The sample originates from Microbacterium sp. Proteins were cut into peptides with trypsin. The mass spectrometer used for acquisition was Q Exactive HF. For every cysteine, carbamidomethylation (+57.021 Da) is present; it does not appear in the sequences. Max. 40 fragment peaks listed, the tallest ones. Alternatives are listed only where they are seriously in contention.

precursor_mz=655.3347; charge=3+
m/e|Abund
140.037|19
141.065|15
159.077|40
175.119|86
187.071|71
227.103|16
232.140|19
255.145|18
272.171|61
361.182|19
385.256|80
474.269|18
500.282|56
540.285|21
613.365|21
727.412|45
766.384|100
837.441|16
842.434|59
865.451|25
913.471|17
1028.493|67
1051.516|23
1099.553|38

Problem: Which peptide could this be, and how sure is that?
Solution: TGPRQPEVADADNLDLPR
Estimated confidence: almost certain

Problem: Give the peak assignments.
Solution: 141.065 [b2-H2O], 159.077 [b2], 175.119 [y1], 187.071 [int AD], 227.103 [int PE], 255.145 [y2-NH3], 272.171 [y2], 385.256 [y3], 500.282 [y4], 540.285 [b5], 613.365 [y5], 727.412 [y6], 766.384 [b7], 842.434 [y7], 865.451 [b8], 913.471 [y8], 1028.493 [y9], 1051.516 [b10]

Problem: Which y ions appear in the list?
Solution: y1, y2, y3, y4, y5, y6, y7, y8 and y9.

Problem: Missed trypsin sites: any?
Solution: Count: 1. Location: after R4.

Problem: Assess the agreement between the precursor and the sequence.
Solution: Calc. m/z 655.3326, error +3.2 ppm.

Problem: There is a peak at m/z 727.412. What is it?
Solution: The signal at m/z 727.412 corresponds to y6, namely the last 6 residues (NLDLPR), charge 1+.